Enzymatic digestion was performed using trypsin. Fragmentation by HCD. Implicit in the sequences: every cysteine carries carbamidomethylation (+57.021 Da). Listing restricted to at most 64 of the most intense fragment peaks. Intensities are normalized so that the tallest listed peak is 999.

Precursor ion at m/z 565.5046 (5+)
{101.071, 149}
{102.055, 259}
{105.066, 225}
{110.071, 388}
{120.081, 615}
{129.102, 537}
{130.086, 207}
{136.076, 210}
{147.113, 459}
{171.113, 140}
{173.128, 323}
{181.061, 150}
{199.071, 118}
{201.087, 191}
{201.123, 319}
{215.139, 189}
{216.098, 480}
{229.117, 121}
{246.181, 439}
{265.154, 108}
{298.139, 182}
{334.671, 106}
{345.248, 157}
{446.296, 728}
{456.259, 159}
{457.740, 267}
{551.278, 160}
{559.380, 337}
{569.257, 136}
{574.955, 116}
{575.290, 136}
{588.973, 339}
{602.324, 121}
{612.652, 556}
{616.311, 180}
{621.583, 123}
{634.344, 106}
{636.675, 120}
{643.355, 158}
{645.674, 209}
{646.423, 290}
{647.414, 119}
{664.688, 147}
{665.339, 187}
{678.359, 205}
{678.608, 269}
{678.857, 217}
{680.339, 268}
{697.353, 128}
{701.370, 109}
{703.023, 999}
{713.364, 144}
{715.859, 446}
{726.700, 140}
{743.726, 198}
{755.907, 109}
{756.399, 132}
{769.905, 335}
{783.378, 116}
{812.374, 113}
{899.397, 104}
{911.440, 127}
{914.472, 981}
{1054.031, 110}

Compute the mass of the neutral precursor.
Result 2822.487 Da; calc: (m/z − 1.00728) × 5.

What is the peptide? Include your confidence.
IGQDYKGRVSVPTHPEAVGDASLTVVK (prob. 99%)

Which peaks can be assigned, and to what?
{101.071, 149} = Q immonium
{102.055, 259} = E immonium
{105.066, 225} = unassigned
{110.071, 388} = H immonium
{120.081, 615} = unassigned
{129.102, 537} = y1-H2O
{130.086, 207} = y1-NH3
{136.076, 210} = Y immonium
{147.113, 459} = y1
{171.113, 140} = b2
{173.128, 323} = y3(2+)
{181.061, 150} = unassigned
{199.071, 118} = unassigned
{201.087, 191} = internal EA
{201.123, 319} = internal SL
{215.139, 189} = y4-NH3(2+)
{216.098, 480} = unassigned
{229.117, 121} = unassigned
{246.181, 439} = y2
{265.154, 108} = unassigned
{298.139, 182} = internal PEA
{334.671, 106} = unassigned
{345.248, 157} = y3
{446.296, 728} = y4
{456.259, 159} = unassigned
{457.740, 267} = unassigned
{551.278, 160} = unassigned
{559.380, 337} = y5
{569.257, 136} = internal PEAVGD
{574.955, 116} = unassigned
{575.290, 136} = unassigned
{588.973, 339} = b16(3+)
{602.324, 121} = b11(2+)
{612.652, 556} = b17(3+)
{616.311, 180} = unassigned
{621.583, 123} = unassigned
{634.344, 106} = y13-H2O(2+)
{636.675, 120} = unassigned
{643.355, 158} = y13(2+)
{645.674, 209} = b18(3+)
{646.423, 290} = unassigned
{647.414, 119} = unassigned
{664.688, 147} = b19(3+)
{665.339, 187} = unassigned
{678.359, 205} = unassigned
{678.608, 269} = unassigned
{678.857, 217} = unassigned
{680.339, 268} = unassigned
{697.353, 128} = unassigned
{701.370, 109} = b13(2+)
{703.023, 999} = b20(3+)
{713.364, 144} = unassigned
{715.859, 446} = unassigned
{726.700, 140} = b21(3+)
{743.726, 198} = unassigned
{755.907, 109} = unassigned
{756.399, 132} = unassigned
{769.905, 335} = b14(2+)
{783.378, 116} = unassigned
{812.374, 113} = unassigned
{899.397, 104} = unassigned
{911.440, 127} = unassigned
{914.472, 981} = unassigned
{1054.031, 110} = b20(2+)

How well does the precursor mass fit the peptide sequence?
The theoretical value, m/z 565.5058, yields a relative error of -2.1 ppm.

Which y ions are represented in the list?
y1, y2, y3, y4, y5 and y13.

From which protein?
Versican core protein (VCAN, P13611), residues 93 to 119.